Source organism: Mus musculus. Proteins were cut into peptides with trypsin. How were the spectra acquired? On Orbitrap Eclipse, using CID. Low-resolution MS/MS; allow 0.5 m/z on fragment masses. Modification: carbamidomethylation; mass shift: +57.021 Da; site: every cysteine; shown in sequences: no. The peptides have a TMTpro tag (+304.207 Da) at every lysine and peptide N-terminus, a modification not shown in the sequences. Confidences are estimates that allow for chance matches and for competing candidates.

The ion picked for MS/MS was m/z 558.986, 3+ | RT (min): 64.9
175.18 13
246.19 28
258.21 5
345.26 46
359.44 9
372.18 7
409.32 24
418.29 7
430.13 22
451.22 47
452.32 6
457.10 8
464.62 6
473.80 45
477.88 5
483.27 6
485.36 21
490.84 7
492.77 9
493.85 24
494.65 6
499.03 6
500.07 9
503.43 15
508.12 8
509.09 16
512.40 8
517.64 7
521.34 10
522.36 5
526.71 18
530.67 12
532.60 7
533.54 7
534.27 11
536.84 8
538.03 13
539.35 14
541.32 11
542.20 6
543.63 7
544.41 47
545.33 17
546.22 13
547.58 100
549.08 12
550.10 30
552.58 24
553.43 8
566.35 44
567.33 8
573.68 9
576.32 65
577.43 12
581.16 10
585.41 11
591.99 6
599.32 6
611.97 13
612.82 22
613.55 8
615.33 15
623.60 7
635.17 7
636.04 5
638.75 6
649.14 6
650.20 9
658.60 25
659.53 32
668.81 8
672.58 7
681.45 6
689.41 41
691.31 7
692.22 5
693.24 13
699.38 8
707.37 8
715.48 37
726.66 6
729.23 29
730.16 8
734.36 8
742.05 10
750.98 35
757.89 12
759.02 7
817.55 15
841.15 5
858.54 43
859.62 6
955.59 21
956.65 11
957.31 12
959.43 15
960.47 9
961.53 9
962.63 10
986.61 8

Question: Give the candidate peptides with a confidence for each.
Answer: SLAIQENANALAR (prob. 99%)

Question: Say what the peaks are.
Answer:
175.18 y1
246.19 y2
430.13 y4 or y8++
473.80 b6++
493.85 y9++
530.67 b7++
544.41 y5
545.33 y5 iso1
566.35 b8++
576.32 b3
577.43 b3 iso1
615.33 y6
689.41 b4
715.48 b11++
729.23 y7
730.16 y7 iso1
742.05 b12-H2O++
750.98 b12++
817.55 b5
858.54 y8
859.62 y8 iso1
986.61 y9

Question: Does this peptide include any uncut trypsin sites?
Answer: No, none.

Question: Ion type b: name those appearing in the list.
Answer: b3, b4, b5, b6, b7, b8, b11 and b12.

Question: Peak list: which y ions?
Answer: y1, y2, y5, y6, y7, y8 and y9.

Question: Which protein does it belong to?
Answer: Fructose-bisphosphate aldolase B (Aldob, Q91Y97), residues 161 to 173.